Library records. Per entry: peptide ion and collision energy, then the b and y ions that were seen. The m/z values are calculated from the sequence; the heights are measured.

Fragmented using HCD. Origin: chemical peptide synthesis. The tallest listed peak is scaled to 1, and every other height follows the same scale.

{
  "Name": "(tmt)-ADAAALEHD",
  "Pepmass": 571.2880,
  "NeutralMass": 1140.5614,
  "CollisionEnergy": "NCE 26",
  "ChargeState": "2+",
  "MZ": [871.472,271.104,504.769,742.430,629.346,400.146,416.234,558.308,726.342,513.230],
  "intensity": [1.00,0.44,0.39,0.29,0.22,0.09,0.06,0.05,0.03,0.02],
  "ion": ["b7","y2","b8(2+)","b6","b5","y3","b2","b4","y7","y4"]
}

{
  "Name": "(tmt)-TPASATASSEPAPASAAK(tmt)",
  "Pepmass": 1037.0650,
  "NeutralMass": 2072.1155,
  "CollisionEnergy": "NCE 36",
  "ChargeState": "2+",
  "MZ": [331.218,773.472,941.562,376.276,447.313,605.382,518.350,586.340,1132.568,657.377,758.425,499.308,829.462,916.494,1244.668,1003.526,1070.604,1157.636,844.509,1300.658,871.960,1315.706,676.419,1229.621,1416.753],
  "intensity": [1.00,0.58,0.53,0.50,0.33,0.21,0.18,0.16,0.16,0.15,0.14,0.13,0.11,0.08,0.07,0.06,0.06,0.06,0.05,0.05,0.04,0.04,0.03,0.02,0.02],
  "ion": ["b1","y6","y8","y1","y2","y4","y3","b4","b10","b5","b6","b3","b7","b8","y11","b9","y9","y10","y7","b12","y17(2+)","y12","y5","b11","y13"]
}

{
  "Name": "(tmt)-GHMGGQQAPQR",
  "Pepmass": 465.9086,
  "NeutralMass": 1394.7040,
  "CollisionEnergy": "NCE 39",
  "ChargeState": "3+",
  "MZ": [424.251,175.119,400.230,471.267,306.660,399.200,599.326,212.629,669.334,287.192,200.619,547.274,612.313,841.427,335.171],
  "intensity": [1.00,0.59,0.56,0.46,0.28,0.28,0.24,0.23,0.20,0.19,0.14,0.14,0.11,0.10,0.09],
  "ion": ["b2","y1","y3","y4","b4(2+)","b6(2+)","y5","b2(2+)","b5","b1","y3(2+)","b9(2+)","b4","y8","b5(2+)"]
}

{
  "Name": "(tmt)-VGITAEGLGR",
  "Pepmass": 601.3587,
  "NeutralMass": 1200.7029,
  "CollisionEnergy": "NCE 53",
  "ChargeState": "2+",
  "MZ": [386.260,175.119,402.246,499.344,329.239,600.392,232.140,671.429,703.373,800.472,345.224,602.326,857.493,531.289,873.479,266.148],
  "intensity": [1.00,0.87,0.64,0.56,0.51,0.49,0.30,0.23,0.08,0.08,0.07,0.07,0.07,0.06,0.06,0.03],
  "ion": ["b2","y1","y4","b3","b1","b4","y2","b5","y7","b6","y3","y6","b7","y5","y9","y5(2+)"]
}

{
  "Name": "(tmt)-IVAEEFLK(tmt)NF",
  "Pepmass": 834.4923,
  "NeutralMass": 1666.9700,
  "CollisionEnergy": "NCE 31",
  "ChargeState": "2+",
  "MZ": [343.254,1325.730,694.931,751.953,442.323,1226.662,771.445,637.387,642.402,897.540,918.513,513.360,1026.582,1031.597,1155.625,750.471,166.086],
  "intensity": [1.00,0.85,0.83,0.75,0.62,0.57,0.48,0.41,0.39,0.37,0.37,0.35,0.31,0.30,0.30,0.25,0.02],
  "ion": ["b1","y9","b8(2+)","b9(2+)","b2","y8","b5","y3","b4","y5","b6","b3","y6","b7","y7","y4","y1"]
}

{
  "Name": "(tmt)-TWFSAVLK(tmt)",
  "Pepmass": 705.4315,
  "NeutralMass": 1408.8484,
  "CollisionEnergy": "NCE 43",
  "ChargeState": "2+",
  "MZ": [331.218,376.276,489.360,517.297,822.435,751.398,664.366,746.497,588.428,921.503,659.465,893.566,1079.645,1034.587],
  "intensity": [1.00,0.84,0.49,0.39,0.33,0.31,0.23,0.23,0.21,0.20,0.14,0.14,0.08,0.06],
  "ion": ["b1","y1","y2","b2","b5","b4","b3","y5","y3","b6","y4","y6","y7","b7"]
}

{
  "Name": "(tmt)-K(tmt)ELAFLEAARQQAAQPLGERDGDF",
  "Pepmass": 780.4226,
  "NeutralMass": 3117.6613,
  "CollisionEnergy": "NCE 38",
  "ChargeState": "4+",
  "MZ": [358.739,450.800,415.281,524.334,645.397,705.409,1005.464,680.916,580.876,662.723,639.044,615.365,716.434,294.218,795.327,529.992,1057.610,993.580,609.263,166.086,915.448,1036.511,503.235,1145.564,908.411,1110.046,794.485,958.062,1204.559,281.113,572.678,587.428,900.592,1275.596,922.543,1047.660,1202.106,738.305,829.555,1133.522,1266.628,1403.655,775.455,837.476,1160.744],
  "intensity": [1.00,0.66,0.61,0.52,0.44,0.37,0.35,0.30,0.27,0.26,0.23,0.17,0.17,0.16,0.16,0.14,0.14,0.13,0.12,0.10,0.10,0.09,0.08,0.08,0.07,0.07,0.05,0.05,0.05,0.04,0.04,0.04,0.04,0.04,0.03,0.03,0.03,0.02,0.02,0.02,0.02,0.02,0.01,0.01,0.01],
  "ion": ["b2(2+)","b4(2+)","b3(2+)","b5(2+)","b7(2+)","b15(3+)","y9","b8(2+)","b6(2+)","b14(3+)","b13(3+)","b12(3+)","b9(2+)","b1(2+)","y7","b10(3+)","b15(2+)","b14(2+)","y5","y1","y17(2+)","y19(2+)","y9(2+)","y21(2+)","y8","y20(2+)","b10(2+)","b13(2+)","y11","y2","b11(3+)","b1","b4","y12","b12(2+)","b5","y22(2+)","y6","b3","y10","y23(2+)","y13","b17(3+)","b19(3+)","b6"]
}

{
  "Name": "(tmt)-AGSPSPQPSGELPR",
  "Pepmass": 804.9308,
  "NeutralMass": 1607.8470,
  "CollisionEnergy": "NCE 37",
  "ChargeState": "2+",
  "MZ": [445.261,854.457,1164.601,629.346,755.405,301.207,980.516,358.229,385.256,272.172,1308.654,1224.606,175.119,1067.548,1251.633,1337.690,571.320,658.352,1095.563,490.762,514.298,883.463,1038.542],
  "intensity": [1.00,0.81,0.81,0.75,0.56,0.50,0.50,0.47,0.47,0.41,0.38,0.25,0.22,0.16,0.16,0.12,0.09,0.06,0.06,0.03,0.03,0.03,0.03],
  "ion": ["b3","b7","y11","b5","y7","b1","y9","b2","y3","y2","y13","b11","y1","y10","y12","b12","y5","y6","b10","y9(2+)","y4","y8","b9"]
}

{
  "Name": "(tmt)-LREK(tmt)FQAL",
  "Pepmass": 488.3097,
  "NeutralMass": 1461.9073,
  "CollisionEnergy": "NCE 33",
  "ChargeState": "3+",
  "MZ": [132.102,203.139,566.866,630.895,250.181,666.414,314.703,343.254,560.837,331.198,493.332,628.398],
  "intensity": [1.00,0.75,0.57,0.43,0.29,0.21,0.18,0.18,0.18,0.14,0.14,0.11],
  "ion": ["y1","y2","b5(2+)","b6(2+)","b2(2+)","b7(2+)","b3(2+)","b1","y7(2+)","y3","b4(2+)","b3"]
}

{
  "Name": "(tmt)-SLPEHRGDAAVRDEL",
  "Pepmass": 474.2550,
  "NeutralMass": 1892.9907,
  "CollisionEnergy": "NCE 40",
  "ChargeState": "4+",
  "MZ": [430.286,317.202,561.299,619.815,374.535,631.341,656.382,532.273,545.292,632.336,596.817,773.415,684.337,132.102,702.378,588.306,732.863,551.286,945.464,397.224,475.274,506.949,681.870,789.405,793.441],
  "intensity": [1.00,0.87,0.45,0.25,0.18,0.18,0.16,0.14,0.14,0.14,0.12,0.11,0.10,0.09,0.07,0.06,0.06,0.05,0.05,0.03,0.03,0.03,0.03,0.03,0.01],
  "ion": ["b2","b1","b8(2+)","y11(2+)","b8(3+)","y5","b4","y4","b13(3+)","b10(2+)","b9(2+)","y7","y12(2+)","y1","y6","b14(3+)","y13(2+)","y10(2+)","y9","b5(2+)","b6(2+)","b12(3+)","b11(2+)","y14(2+)","b5"]
}

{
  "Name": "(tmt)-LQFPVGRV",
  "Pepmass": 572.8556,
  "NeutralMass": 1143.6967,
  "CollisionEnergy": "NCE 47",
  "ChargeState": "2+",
  "MZ": [471.313,343.254,618.381,527.330,331.209,274.187,674.398,802.457,118.086,715.434,814.502,430.277,514.316],
  "intensity": [1.00,0.52,0.50,0.13,0.09,0.05,0.05,0.04,0.03,0.03,0.03,0.02,0.01],
  "ion": ["b2","b1","b3","y5","y3","y2","y6","y7","y1","b4","b5","y4","b7(2+)"]
}